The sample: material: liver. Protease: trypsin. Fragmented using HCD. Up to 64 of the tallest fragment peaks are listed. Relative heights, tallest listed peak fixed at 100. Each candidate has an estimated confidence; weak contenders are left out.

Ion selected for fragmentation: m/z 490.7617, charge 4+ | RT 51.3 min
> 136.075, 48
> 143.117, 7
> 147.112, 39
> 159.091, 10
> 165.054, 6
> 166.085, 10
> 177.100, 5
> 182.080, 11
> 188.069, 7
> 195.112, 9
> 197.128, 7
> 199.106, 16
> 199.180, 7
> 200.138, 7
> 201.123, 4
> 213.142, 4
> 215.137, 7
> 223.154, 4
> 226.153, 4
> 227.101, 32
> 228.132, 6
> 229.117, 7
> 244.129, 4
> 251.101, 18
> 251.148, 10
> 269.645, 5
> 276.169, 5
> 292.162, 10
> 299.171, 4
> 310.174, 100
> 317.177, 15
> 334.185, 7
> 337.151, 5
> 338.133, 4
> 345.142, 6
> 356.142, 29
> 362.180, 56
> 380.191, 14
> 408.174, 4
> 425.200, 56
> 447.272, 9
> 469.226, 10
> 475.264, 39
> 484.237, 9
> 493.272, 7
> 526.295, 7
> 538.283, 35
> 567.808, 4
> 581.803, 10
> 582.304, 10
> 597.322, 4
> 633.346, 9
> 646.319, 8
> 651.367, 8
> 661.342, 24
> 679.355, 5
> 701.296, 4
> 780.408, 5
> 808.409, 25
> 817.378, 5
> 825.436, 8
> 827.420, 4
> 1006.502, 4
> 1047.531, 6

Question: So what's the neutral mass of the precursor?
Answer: The neutral mass is 1959.018 Da, from (m/z − 1.00728) × 4.

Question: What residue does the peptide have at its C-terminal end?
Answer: K = lysine.

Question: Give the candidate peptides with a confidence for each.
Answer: EIHLWFKPEELIDYK (prob. 99%)

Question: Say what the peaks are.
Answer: y2 310.17; b3-H2O 362.18; y3 425.20; Imm-Y 136.08; b4-H2O 475.26; y1 147.11; y4 538.28; int(PE) 227.10; int(PEE) 356.14; b6-H2O 808.41; b5-H2O 661.34; int(PE-CO) 199.11; b3 380.19; b9-H2O++ iso1 582.30; Imm-W 159.09; int(PEEL) 469.23; y2-H2O 292.16; int(IH) 251.15; b9-H2O++ 581.80; int(KPEE) 484.24; b10-H2O++ 646.32; y5 651.37; b4 493.27; a2 215.14; int(ID) 229.12; b5 679.36; y4++ 269.65; int(FK) 276.17; y6 780.41; int(KP) 226.15; y3-NH3 408.17; int(PEE-H2O) 338.13; int(ID-CO) 201.12; y8 1006.50; int(IH-CO) 223.15

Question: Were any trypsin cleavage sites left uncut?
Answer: Zero.

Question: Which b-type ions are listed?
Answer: b3, b4 and b5.